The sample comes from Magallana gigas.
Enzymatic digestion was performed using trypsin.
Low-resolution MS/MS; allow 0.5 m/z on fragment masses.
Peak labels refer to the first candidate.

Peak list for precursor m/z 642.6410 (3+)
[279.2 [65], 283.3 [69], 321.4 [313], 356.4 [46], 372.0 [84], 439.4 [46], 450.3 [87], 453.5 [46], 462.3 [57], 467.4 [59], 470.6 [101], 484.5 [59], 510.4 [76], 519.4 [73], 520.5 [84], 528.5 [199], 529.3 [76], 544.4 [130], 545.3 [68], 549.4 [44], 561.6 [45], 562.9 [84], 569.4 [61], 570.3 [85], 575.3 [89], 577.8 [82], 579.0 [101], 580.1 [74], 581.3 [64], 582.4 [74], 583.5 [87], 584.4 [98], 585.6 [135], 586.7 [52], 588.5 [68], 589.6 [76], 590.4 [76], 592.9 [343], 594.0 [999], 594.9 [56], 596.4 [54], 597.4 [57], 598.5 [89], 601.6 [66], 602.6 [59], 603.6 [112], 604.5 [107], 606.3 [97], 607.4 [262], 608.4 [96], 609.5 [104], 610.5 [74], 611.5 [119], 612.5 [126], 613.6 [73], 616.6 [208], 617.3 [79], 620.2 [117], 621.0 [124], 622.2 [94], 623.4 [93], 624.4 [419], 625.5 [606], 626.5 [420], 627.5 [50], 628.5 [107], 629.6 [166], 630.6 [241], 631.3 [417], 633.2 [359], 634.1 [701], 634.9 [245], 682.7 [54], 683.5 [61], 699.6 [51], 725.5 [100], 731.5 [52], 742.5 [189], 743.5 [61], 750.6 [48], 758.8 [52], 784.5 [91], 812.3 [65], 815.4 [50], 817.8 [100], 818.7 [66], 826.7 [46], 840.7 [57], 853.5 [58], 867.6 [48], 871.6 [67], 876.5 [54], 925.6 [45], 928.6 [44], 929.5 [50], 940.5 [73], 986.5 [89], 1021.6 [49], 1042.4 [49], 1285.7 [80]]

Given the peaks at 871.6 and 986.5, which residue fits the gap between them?
Here the gap is 114.9, a match for aspartate (D) with its residue mass of 115.0.

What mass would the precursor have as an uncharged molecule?
1924.901 Da, calculated as (m/z − 1.00728) × 3.

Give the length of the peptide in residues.
Number of residues: 17.

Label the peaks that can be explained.
  544.4 y5
  321.4 y6^2 +P
  742.5 y7 +T
  372.0 y7^2
  871.6 y8 +E
  986.5 y9 +D
  601.6 y11^2 +SQ
  510.4 b4
  812.3 b7 +TNS
  940.5 b8 +Q
  528.5 b9^2 +D
  592.9 b10^2 +E
  1285.7 b11 +T
  876.5 b16^2
  624.4 y6-NH3
  725.5 b6 or y7-NH3
  784.5 b14^2 or a7
  743.5 y7 iso1

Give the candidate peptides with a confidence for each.
IC(cam)HVTNSQDETPGQLAR [confident]